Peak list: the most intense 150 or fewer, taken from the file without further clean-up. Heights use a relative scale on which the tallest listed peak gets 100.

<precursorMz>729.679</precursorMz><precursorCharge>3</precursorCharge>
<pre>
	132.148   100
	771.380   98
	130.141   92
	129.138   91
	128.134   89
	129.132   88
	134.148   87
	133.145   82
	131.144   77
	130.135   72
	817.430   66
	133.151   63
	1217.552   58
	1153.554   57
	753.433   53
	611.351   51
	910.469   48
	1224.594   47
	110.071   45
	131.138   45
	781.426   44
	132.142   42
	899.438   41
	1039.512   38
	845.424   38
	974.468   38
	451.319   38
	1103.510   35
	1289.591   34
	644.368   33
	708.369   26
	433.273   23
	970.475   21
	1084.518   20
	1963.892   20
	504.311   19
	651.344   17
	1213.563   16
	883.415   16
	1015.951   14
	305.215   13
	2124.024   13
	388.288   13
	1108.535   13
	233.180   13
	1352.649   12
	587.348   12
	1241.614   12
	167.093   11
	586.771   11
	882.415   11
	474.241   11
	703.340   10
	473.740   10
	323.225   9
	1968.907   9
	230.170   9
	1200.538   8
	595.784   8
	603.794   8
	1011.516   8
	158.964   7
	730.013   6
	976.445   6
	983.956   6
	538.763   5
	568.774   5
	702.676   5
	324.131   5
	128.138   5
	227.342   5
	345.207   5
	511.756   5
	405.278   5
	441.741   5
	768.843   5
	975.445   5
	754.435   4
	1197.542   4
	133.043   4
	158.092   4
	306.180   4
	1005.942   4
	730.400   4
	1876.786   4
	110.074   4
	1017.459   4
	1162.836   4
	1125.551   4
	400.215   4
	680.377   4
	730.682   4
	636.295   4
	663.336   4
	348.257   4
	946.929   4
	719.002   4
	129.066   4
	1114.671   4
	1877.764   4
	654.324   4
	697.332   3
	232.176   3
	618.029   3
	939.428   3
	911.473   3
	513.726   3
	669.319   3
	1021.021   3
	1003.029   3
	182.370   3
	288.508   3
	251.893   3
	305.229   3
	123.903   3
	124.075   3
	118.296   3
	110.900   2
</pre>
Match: [TMTpro]-QAM[Oxidation]GHEENAQC[Carbamidomethyl]C[Carbamidomethyl]K[TMTpro]
Match probability: 0.99
Formula: C75[13C]14H145N23[15N]4O30S3 | Calculated monoisotopic mass: 2186.0164 Da | Share of listed intensity explained: 79% | Backbone bonds with an ion: 12 of 12 | Taxon: Rattus norvegicus | Residues the ladder does not order: none
What each peak is: 110.071 -> imm. H; 128.134 -> reporter ion; 128.138 -> reporter ion; 129.132 -> reporter ion; 129.138 -> reporter ion; 130.135 -> reporter ion; 130.141 -> reporter ion; 131.138 -> reporter ion; 131.144 -> reporter ion; 132.142 -> reporter ion; 132.148 -> reporter ion; 133.043 -> imm. C(cam); 133.145 -> reporter ion; 133.151 -> reporter ion; 134.148 -> reporter ion; 305.215 -> intact tag; 306.180 -> y2++; 324.131 -> internal GHE; 405.278 -> a1; 433.273 -> b1; 451.319 -> y1; 504.311 -> b2; 587.348 -> b3-CH4SO; 611.351 -> y2; 644.368 -> b4-CH4SO; 651.344 -> b3; 708.369 -> b4; 768.843 -> y10++; 771.380 -> y3; 781.426 -> b5-CH4SO; 817.430 -> a5; 845.424 -> b5; 882.415 -> y4-NH3; 899.438 -> y4; 910.469 -> b6-CH4SO; 911.473 -> b6-CH4SO M+1; 970.475 -> y5; 974.468 -> b6; 1039.512 -> b7-CH4SO; 1084.518 -> y6; 1103.510 -> b7; 1153.554 -> b8-CH4SO; 1213.563 -> y7; 1217.552 -> b8; 1224.594 -> b9-CH4SO; 1352.649 -> b10-CH4SO

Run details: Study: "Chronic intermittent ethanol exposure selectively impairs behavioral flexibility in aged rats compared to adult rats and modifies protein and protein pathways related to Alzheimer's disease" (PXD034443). The biological source of the sample is Rattus norvegicus. Sample conditions: material: hippocampus; time: aged (70 weeks old at start); tmt mix: ethanol gavage and water gavage rats; fraction: 19. Cleaved with trypsin. Source instrument: Q Exactive HF.